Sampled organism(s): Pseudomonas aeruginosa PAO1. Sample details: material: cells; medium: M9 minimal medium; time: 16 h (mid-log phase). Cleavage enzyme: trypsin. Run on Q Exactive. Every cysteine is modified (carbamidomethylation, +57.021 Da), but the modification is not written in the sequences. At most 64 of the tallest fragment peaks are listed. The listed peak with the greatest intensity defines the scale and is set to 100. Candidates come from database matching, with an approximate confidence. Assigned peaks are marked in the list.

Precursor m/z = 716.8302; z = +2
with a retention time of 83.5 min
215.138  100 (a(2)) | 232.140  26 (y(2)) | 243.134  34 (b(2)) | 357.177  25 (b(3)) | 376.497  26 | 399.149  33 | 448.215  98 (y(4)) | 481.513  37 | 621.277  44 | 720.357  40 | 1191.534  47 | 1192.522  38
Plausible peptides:
1. LENDDGDLLSEGR [90%]
Error: -1.3 ppm
Matched intensity: 52%
Bond coverage: 4 of 12
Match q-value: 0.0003
Source protein: Filamentous haemagglutinin FhaB/tRNA nuclease CdiA-like TPS domain-containing protein (PA2462, Q9I120)
Protein positions: 1704-1716
Taxon: Pseudomonas aeruginosa
Residues whose order the peaks leave open: L1-E2, D4-L9, S10-E11, G12-R13